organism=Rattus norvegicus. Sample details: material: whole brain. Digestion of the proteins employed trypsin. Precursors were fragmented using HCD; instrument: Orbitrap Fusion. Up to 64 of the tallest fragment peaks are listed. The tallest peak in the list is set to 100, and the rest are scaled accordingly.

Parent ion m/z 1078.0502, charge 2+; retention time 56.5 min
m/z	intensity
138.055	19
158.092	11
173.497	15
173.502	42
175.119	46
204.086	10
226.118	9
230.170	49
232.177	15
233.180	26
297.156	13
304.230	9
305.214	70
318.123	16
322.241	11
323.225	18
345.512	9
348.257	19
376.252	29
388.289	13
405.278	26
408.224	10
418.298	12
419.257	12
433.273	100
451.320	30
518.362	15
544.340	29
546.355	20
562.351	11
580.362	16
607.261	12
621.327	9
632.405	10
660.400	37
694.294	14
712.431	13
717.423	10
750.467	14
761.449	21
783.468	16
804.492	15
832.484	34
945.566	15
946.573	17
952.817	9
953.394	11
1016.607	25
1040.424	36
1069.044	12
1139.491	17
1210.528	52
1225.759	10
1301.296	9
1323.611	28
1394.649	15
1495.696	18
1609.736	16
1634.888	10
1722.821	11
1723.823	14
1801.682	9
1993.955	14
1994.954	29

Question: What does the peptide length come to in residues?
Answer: A total of 17 residues.

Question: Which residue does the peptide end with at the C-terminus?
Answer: R (arginine).

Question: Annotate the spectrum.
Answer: [(433.273, "b1"), (305.214, "intact tag"), (1210.528, "y11"), (175.119, "y1"), (660.400, "b3"), (1040.424, "y9"), (832.484, "b5"), (1323.611, "y12"), (405.278, "a1"), (1016.607, "b7"), (761.449, "b4"), (546.355, "b2"), (1495.696, "y14"), (1139.491, "y10"), (946.573, "b6+i"), (1609.736, "y15"), (318.123, "y2-NH3"), (1394.649, "y13"), (804.492, "a5"), (945.566, "b6"), (518.362, "a2"), (1723.823, "y16+i"), (694.294, "y6"), (607.261, "y5"), (1069.044, "prec-H2O²⁺"), (1722.821, "y16"), (158.092, "y1-NH3"), (953.394, "y8"), (632.405, "a3")]

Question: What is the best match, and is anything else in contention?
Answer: [+304.2071]-QLNTAIAVSQMSSGQC[+57.0215]R
Probability correct: 99%
Other possibilities: -

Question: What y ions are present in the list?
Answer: y1, y5, y6, y8, y9, y10, y11, y12, y13, y14, y15 and y16.